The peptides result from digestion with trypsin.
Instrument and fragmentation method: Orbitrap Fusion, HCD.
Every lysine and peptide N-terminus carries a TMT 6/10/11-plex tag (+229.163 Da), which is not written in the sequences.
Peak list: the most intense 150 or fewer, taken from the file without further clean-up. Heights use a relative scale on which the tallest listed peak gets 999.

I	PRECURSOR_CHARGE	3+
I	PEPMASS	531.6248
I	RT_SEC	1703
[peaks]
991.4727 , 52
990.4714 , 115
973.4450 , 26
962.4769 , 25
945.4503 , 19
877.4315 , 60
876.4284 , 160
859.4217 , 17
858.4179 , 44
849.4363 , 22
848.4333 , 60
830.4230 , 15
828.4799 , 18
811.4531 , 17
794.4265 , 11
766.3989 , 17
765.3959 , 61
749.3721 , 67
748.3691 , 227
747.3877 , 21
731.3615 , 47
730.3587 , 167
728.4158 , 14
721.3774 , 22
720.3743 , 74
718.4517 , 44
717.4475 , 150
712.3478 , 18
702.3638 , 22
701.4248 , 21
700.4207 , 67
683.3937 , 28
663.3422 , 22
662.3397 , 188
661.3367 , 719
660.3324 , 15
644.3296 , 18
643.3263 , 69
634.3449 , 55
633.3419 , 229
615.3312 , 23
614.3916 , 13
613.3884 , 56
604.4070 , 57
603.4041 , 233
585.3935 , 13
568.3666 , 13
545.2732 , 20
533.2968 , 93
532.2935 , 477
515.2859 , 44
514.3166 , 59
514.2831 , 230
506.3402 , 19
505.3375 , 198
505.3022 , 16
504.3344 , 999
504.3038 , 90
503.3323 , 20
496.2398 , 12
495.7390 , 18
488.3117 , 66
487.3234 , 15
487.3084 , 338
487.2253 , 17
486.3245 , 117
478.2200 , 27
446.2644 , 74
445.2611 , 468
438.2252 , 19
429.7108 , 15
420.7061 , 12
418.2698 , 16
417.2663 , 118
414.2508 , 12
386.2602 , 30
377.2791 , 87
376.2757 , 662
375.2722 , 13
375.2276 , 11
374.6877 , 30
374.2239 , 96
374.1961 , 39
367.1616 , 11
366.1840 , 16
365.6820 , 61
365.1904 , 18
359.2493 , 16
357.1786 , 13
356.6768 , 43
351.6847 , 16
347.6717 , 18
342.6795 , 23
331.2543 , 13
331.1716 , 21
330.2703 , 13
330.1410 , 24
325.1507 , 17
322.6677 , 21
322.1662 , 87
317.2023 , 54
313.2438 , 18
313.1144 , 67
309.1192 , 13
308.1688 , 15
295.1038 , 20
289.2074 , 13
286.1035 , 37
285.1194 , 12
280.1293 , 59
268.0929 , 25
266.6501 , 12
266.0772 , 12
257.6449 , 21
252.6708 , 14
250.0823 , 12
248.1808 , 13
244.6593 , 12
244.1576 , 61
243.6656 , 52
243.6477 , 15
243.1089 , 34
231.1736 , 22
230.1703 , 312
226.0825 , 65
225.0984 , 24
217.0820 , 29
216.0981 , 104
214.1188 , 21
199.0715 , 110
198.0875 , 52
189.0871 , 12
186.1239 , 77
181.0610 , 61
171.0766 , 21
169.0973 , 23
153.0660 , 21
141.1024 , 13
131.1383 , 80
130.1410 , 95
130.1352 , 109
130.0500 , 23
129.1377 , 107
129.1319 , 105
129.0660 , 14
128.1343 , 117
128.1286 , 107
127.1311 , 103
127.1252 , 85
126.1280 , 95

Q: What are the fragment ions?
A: tag reporter = 126.1280, tag reporter = 127.1252, tag reporter = 127.1311, tag reporter = 128.1286, tag reporter = 128.1343, int. GA = 129.0660, tag reporter = 129.1319, tag reporter = 129.1377, tag reporter = 130.1352, tag reporter = 130.1410, tag reporter = 131.1383, int. NV-28 = 186.1239, int. SE-28 = 189.0871, int. SQ-18 = 198.0875, int. SE-18 = 199.0715, int. NV = 214.1188, int. SQ = 216.0981, int. SE = 217.0820, intact tag = 230.1703, intact tag M+1 = 231.1736, int. QN = 243.1089, y2-17^2 = 244.1576, y2-17^2 M+1 = 244.6593, y2^2 = 252.6708, a1 = 289.2074, b1 = 317.2023, int. SQN = 330.1410, y1-17 = 359.2493, b2 = 374.2239, b2 M+1 = 375.2276, y1 = 376.2757, y1 M+1 = 377.2791, a3 = 417.2663, a3 M+1 = 418.2698, b3 = 445.2611, b3 M+1 = 446.2644, y2-18 = 486.3245, y2-17 = 487.3084, y2-18 M+1 = 487.3234, y2-17 M+1 = 488.3117, y2 = 504.3344, y2 M+1 = 505.3375, y2 M+2 = 506.3402, b4-18 = 514.2831, b4-18 M+1 = 515.2859, y3-18 = 585.3935, y3 = 603.4041, y3 M+1 = 604.4070, a5 = 633.3419, a5 M+1 = 634.3449, b5-18 = 643.3263, b5-18 M+1 = 644.3296, b5 = 661.3367, b5 M+1 = 662.3397, b5 M+2 = 663.3422, y4-17 = 700.4207, y4-17 M+1 = 701.4248, y4 = 717.4475, y4 M+1 = 718.4517, a6 = 720.3743, a6 M+1 = 721.3774, b6-18 = 730.3587, b6-18 M+1 = 731.3615, b6 = 748.3691, b6 M+1 = 749.3721, y5-17 = 828.4799, a7 = 848.4333, a7 M+1 = 849.4363, b7-18 = 858.4179, b7-18 M+1 = 859.4217, b7 = 876.4284, b7 M+1 = 877.4315, a8 = 962.4769, b8-17 = 973.4450, b8 = 990.4714, b8 M+1 = 991.4727

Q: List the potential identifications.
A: SGASESQNVQK [99%]

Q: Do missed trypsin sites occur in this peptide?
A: No missed sites.

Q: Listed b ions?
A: b1, b2, b3, b5, b6, b7 and b8.